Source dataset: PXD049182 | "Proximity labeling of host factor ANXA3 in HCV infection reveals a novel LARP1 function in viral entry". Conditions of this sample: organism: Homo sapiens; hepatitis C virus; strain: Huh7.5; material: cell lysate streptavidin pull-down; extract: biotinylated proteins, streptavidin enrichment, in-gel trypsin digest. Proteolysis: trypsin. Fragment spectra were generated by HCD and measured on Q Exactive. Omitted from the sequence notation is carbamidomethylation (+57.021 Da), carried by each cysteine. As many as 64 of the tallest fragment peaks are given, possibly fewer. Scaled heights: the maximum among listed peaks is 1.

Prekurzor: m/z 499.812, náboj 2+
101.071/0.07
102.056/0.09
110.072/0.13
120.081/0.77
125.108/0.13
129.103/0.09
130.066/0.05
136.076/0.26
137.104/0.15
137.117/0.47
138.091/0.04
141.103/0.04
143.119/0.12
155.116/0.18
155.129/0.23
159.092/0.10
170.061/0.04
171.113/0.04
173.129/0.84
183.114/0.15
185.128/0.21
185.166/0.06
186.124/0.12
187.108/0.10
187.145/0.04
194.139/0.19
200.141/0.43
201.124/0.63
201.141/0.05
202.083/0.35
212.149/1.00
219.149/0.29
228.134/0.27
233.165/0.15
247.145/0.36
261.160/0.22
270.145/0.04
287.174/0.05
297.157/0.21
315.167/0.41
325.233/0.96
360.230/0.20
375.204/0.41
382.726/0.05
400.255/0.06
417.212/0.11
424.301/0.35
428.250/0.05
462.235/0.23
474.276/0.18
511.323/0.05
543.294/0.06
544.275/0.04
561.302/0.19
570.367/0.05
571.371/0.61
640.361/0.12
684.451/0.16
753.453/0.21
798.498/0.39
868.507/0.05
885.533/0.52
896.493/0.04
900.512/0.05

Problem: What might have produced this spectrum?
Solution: LSNIFVIGK[+8.0142]
Est. probability: 0.99

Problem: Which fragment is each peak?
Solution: 155.129 y1, 212.149 y2, 325.233 y3, 424.301 y4, 571.371 y5, 684.451 y6, 798.498 y7, 885.533 y8, 201.124 b2, 315.167 b3, 428.250 b4, 137.117 y1-H2O, 194.139 y2-H2O, 868.507 y8-NH3, 183.114 b2-H2O, 297.157 b3-H2O, 173.129 a2, 287.174 a3, 400.255 a4, 143.119 IG-CO internal, 171.113 IG internal, 200.141 NI-CO internal, 202.083 SN internal, 219.149 FV-CO internal, 228.134 NI internal, 233.165 IF-CO internal, 247.145 FV internal, 261.160 IF internal, 360.230 IFV internal, 375.204 NIF internal, 462.235 SNIF internal, 474.276 NIFV internal, 120.081 imm. F, 201.141 NI-CO internal isotope

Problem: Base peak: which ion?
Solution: That's y2 at m/z 212.149, in other words the last 2 residues (GK), charge 1+.